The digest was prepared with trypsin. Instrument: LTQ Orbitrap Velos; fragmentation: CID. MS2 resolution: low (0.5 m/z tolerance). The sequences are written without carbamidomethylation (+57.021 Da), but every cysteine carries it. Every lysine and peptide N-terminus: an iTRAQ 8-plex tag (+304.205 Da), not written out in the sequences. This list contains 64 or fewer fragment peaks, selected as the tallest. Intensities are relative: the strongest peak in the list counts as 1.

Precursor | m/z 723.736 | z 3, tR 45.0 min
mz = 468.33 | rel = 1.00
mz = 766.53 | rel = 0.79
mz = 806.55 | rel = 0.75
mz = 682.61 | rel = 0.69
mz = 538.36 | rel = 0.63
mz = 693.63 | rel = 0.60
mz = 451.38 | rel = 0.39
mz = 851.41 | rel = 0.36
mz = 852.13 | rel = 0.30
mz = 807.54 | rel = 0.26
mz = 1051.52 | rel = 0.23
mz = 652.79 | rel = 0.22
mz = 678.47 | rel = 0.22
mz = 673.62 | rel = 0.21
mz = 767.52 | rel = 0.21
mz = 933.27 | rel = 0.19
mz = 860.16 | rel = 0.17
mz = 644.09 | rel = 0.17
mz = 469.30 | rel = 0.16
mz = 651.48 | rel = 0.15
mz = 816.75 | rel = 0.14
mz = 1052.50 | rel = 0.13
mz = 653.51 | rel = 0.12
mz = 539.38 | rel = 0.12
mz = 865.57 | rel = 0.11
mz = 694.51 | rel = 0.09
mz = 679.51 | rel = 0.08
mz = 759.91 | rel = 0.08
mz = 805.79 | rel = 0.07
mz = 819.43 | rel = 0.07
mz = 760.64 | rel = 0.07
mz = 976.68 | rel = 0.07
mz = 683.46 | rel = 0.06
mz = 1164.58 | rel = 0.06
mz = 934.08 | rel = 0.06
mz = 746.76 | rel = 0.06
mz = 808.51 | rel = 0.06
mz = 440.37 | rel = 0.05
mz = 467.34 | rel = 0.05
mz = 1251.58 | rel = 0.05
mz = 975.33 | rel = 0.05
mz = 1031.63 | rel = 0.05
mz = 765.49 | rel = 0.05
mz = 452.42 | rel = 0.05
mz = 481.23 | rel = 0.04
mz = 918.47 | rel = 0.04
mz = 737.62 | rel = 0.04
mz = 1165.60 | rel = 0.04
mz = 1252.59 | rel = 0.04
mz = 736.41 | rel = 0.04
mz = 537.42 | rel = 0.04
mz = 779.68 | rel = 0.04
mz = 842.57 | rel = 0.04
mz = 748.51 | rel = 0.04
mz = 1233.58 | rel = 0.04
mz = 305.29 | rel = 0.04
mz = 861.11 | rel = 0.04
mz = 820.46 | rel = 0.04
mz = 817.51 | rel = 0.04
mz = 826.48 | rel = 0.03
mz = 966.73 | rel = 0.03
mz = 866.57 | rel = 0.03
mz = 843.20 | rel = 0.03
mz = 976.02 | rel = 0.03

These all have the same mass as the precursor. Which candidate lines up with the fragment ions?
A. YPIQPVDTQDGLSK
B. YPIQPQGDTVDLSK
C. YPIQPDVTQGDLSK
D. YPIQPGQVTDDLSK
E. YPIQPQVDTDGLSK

B fits best.

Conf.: 99%
What each peak is: a(1) at 440.37, y(1) at 451.38, y(1) M+1 at 452.42, b(1) at 468.33, b(1) M+1 at 469.30, a(2) at 537.42, y(2) at 538.36, y(2) M+1 at 539.38, b(9)-H2O^2+ at 644.09, y(3) at 651.48, b(9)^2+ at 652.79, y(10)-H2O^2+ at 673.62, b(3) at 678.47, b(3) M+1 at 679.51, y(10)^2+ at 682.61, b(10)-H2O^2+ at 693.63, y(4)-H2O at 748.51, b(11)^2+ at 759.91, y(4) at 766.53, y(4) M+1 at 767.52, b(4) at 806.55, b(4) M+1 at 807.54, b(12)^2+ at 816.75, y(13)^2+ at 851.41, b(13)^2+ at 860.16, y(5) at 865.57, y(5) M+1 at 866.57, y(6) at 966.73, b(6) at 1031.63